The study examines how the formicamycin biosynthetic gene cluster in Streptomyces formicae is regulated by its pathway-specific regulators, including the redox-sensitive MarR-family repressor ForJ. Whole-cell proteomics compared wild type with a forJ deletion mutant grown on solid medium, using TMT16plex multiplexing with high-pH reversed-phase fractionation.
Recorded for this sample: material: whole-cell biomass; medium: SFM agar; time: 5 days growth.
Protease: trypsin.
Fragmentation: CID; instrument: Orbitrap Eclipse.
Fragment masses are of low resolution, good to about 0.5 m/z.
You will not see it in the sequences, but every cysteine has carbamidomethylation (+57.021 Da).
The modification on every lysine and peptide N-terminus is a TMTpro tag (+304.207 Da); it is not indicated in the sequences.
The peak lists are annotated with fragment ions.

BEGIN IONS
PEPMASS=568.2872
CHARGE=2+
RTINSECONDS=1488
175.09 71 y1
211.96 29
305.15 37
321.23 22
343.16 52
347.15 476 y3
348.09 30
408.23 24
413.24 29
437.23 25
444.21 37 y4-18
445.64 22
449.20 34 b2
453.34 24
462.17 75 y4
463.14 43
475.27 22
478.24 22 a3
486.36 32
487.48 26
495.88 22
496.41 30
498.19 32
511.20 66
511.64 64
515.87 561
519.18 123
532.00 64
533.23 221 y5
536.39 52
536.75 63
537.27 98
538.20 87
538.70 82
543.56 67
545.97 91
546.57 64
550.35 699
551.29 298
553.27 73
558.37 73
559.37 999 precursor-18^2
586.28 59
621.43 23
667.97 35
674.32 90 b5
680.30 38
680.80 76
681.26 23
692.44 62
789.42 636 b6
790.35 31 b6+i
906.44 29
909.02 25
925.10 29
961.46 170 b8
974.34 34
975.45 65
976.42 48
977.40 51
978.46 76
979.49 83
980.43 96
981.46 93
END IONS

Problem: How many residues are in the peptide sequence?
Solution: Residues: 9.

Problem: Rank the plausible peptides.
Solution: GSGPADGDR (secure)

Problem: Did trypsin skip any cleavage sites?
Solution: No.

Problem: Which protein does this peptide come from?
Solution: serine-type D-Ala-D-Ala carboxypeptidase (KY5_3489c, A0A291QAI1), residues 473 to 481.

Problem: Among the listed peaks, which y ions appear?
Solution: y1, y3, y4 and y5.

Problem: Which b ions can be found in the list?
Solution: b2, b5, b6 and b8.